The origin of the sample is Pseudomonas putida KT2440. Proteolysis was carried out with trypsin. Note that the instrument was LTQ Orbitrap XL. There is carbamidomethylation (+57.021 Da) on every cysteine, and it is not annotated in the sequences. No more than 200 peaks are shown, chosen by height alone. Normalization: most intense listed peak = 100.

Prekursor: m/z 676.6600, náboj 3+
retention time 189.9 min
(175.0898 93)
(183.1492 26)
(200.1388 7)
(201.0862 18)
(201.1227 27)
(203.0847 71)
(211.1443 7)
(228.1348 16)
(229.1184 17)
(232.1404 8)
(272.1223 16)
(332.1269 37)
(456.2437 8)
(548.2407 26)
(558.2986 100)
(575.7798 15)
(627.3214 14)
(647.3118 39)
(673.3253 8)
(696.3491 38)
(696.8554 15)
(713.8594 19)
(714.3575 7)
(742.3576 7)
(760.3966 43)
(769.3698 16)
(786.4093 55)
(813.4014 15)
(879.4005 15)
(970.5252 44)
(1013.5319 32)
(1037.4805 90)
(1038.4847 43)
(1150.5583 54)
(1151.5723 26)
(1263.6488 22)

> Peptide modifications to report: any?
Negative.

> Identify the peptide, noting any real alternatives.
{"MAEAAQYLLGTHDFSAFR": 0.95}

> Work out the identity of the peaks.
y5 627.3214, y6 742.3576, y7 879.4005, y9 1037.4805, y10 1150.5583, y10^2 575.7798, y11 1263.6488, y12^2 713.8594, y14^2 813.4014, b2 203.0847, b3 332.1269, y13-17^2 769.3698, a2 175.0898, int. AE 201.0862, int. AEA 272.1223, y12^2 M+1 714.3575, y9 M+1 1038.4847